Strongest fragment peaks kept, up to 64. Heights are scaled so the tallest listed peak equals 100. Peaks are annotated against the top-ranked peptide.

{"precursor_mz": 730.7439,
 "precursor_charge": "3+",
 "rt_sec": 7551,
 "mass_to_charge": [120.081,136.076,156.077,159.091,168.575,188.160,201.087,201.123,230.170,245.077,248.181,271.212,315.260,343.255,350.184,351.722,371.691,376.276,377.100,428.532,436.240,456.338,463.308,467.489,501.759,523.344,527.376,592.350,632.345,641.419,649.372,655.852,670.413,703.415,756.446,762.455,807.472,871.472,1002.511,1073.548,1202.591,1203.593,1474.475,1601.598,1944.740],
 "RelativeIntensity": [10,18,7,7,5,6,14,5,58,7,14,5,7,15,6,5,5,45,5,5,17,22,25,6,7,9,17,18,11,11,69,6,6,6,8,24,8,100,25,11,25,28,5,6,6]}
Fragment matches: 376.28 [y1+], 463.31 [y2+], 592.35 [y3+], 649.37 [y4+], 762.46 [y5+], 343.26 [b1+], 456.34 [b2+], 527.38 [b3+], 641.42 [b4+], 756.45 [b5+], 871.47 [b6+], 1002.51 [b7+], 1073.55 [b8+], 1202.59 [b9+], 632.35 [y4-NH3+], 315.26 [a1+], 201.09 [AE internal], 230.17 [cleaved tag], 1203.59 [b9+ M+1]
Match: [TMT6plex]-LIANDDMAELLLGESK[TMT6plex] - very high, 99%
Modified residues: a TMT 6/10/11-plex tag on the N-terminus and a TMT 6/10/11-plex tag on K16 | Molecular formula: C90[13C]8H166N20[15N]2O31S | Calculated mass: 2189.2019 Da | Share of listed intensity explained: 74% | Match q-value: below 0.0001 | Organism: Mus musculus | Precursor neutral mass: 2189.210 Da | Residues the ladder does not order: none

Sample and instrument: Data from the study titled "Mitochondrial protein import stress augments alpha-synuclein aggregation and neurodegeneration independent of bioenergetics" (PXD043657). The material is from Mus musculus. Recorded for this sample: material: spinal cord, Triton X-100 insoluble fraction; extract: 0.5% Triton X-100 insoluble fraction. Proteolytic enzyme: trypsin. Note that the instrument was Orbitrap Fusion Lumos.